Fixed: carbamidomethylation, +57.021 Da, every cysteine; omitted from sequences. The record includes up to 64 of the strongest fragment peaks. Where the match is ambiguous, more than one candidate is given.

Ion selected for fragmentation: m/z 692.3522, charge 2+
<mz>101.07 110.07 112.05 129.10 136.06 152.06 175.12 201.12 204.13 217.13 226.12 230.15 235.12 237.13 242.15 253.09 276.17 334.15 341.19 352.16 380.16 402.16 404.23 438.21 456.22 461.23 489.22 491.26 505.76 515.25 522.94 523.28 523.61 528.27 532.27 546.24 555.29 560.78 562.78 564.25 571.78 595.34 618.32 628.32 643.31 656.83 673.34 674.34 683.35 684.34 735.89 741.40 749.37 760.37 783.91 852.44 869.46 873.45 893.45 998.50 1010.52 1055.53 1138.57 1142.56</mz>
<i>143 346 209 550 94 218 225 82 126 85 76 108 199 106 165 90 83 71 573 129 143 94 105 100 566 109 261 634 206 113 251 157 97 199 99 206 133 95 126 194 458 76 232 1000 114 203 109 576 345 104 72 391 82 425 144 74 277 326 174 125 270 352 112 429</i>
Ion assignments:
101.07  a2
110.07  immonium H
175.12  y1
201.12  LS internal
242.15  b3
276.17  y2
402.16  SGEQ internal
404.23  y3
491.26  y4
515.25  b6
528.27  y9(2+)
562.78  y10-H2O(2+)
571.78  y10(2+)
628.32  y5
643.31  b7
656.83  y12(2+)
683.35  precursor-H2O(2+)
741.40  y6
852.44  y7-NH3
869.46  y7
893.45  b9
998.50  y8
1055.53  y9
1142.56  y10
Likeliest peptide: AGLSGEQLHSQTR
Assignment confidence: 99%
Modified residues: none | Elemental formula: C56H94N20O21 | Intensity explained: 45% | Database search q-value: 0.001 | Protein match: 2-oxoglutarate dehydrogenase E1 component (sucA, A0A6L9JM94) | Observed mass: 1382.690 Da | Peptide ends: one end was not made by the enzyme

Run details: The sample material stems from Photorhabdus laumondii. Enzyme: trypsin. Note that the instrument was Q Exactive.